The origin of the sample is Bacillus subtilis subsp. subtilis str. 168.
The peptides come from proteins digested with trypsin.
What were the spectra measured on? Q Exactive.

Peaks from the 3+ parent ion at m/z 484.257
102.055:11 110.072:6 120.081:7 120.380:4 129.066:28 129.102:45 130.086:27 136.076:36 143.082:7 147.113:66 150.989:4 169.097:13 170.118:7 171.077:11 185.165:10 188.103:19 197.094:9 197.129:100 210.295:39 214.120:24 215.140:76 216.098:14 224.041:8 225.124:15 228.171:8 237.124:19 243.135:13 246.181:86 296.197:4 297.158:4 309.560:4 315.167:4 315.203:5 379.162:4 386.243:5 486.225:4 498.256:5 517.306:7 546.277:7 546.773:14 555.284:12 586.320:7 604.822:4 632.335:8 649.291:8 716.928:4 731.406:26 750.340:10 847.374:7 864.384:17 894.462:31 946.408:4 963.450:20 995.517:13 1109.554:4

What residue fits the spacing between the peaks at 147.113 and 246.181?
The peaks are 99.068 apart, matching valine (V) with residue mass 99.068.

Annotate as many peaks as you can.
246.181 y2, 215.140 a2, 147.113 y1, 129.102 y1-H2O, 136.076 Y immonium, 894.462 y7, 130.086 y1-NH3, 731.406 y6, 214.120 int. VN, 188.103 int. NT-CO, 225.124 b2-H2O, 546.773 y9-NH3^2, 216.098 int. NT, 243.135 b2, 995.517 y8, 555.284 y9^2, 102.055 a1, 228.171 y2-H2O, 632.335 y5, 517.306 y4, 546.277 y9-H2O^2, 498.256 y8^2, 1109.554 y9, 379.162 int. NTY, 604.822 y10^2, 297.158 int. VNT-H2O, 315.167 int. VNT

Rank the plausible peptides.
EIVNTYVDRDVK (prob. 99%)

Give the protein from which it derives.
Type II restriction enzyme BsuMI component YdjA (ydjA, O34303), residues 229 to 240.